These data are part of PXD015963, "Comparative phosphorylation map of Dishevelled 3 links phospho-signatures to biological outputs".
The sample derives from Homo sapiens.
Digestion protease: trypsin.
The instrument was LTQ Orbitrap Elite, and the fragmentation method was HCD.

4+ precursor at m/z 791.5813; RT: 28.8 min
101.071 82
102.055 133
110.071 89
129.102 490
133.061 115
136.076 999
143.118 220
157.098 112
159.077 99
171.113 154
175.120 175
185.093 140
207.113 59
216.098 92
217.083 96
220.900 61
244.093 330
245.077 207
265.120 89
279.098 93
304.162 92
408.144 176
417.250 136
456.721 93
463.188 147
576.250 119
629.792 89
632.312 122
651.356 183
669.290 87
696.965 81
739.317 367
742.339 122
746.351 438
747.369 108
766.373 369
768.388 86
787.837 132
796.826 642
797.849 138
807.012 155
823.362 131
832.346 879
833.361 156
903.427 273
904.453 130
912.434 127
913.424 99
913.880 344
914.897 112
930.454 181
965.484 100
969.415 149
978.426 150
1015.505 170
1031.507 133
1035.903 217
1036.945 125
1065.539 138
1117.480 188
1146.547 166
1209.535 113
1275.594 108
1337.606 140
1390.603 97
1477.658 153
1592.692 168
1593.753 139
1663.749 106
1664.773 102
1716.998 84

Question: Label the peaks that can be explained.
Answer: 175.120 [y1]; 304.162 [y2]; 417.250 [y3]; 651.356 [y5]; 766.373 [y6]; 903.427 [y7]; 1031.507 [y8]; 1390.603 [y11]; 739.317 [y12^2]; 796.826 [y13^2]; 832.346 [y14^2]; 913.880 [y15^2]; 1035.903 [y17^2]; 171.113 [b2]; 632.312 [b6]; 746.351 [b7]; 669.290 [b12^2]; 787.837 [y13-H2O^2]; 912.434 [b9-H2O]; 913.424 [b9-NH3]; 456.721 [b9-H2O^2]; 143.118 [a2]; 157.098 [internal-PS-CO]; 185.093 [internal-PS]; 216.098 [internal-DQ-CO]; 217.083 [internal-DE-CO]; 244.093 [internal-DQ]; 245.077 [internal-DE]; 279.098 [internal-YD]; 408.144 [internal-YDE]; 101.071 [immonium Q]; 102.055 [immonium E]; 110.071 [immonium H]; 136.076 [immonium Y]

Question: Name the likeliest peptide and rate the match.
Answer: GLKEGM[+15.9949]NPSYDEYADSDEDQHDAYLER [almost certain, 99%]

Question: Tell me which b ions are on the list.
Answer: b2, b6, b7 and b12.

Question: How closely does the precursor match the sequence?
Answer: The m/z should be 791.5822 in theory, so the error is -1.1 ppm.

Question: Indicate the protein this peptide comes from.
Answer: FACT complex subunit SSRP1 (SSRP1, Q08945), residues 429 to 455.

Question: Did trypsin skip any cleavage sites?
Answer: The peptide has 1, after K3.